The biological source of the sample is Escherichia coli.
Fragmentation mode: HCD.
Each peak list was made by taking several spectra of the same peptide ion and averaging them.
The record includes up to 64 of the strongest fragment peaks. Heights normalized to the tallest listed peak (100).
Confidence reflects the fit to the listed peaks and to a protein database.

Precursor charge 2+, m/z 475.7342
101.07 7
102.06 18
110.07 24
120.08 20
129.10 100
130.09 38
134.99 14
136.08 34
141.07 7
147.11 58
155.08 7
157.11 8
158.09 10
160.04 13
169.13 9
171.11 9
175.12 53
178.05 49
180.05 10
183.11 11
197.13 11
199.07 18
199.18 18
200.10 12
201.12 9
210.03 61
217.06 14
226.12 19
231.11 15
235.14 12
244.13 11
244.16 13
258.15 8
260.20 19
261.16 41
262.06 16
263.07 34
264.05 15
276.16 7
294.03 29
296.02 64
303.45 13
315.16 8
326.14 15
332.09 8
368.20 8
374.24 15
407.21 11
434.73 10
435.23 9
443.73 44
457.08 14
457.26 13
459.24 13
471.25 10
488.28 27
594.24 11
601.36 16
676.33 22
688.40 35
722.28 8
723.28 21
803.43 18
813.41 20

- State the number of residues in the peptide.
  A total of 8 residues.

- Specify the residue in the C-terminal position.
  Lysine, K.

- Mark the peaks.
  147.11: y1+ +K, 261.16: y2+ +N, 374.24: y3+ +L, 488.28: y4+ +N, 601.36: y5+ +L, 688.40: y6+ +S, 803.43: y7+ +D, 263.07: b2+ +M(+15.99)D, 129.10: y1-H2O+, 130.09: y1-NH3+, 244.13: y2-NH3+, 471.25: y4-NH3+, 199.07: b2-CH4SO+, 332.09: b3-H2O+, 443.73: precursor-CH4SO++, 315.16: int SLN

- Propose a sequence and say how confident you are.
  M(+15.99)DSLNLNK [high, 99%]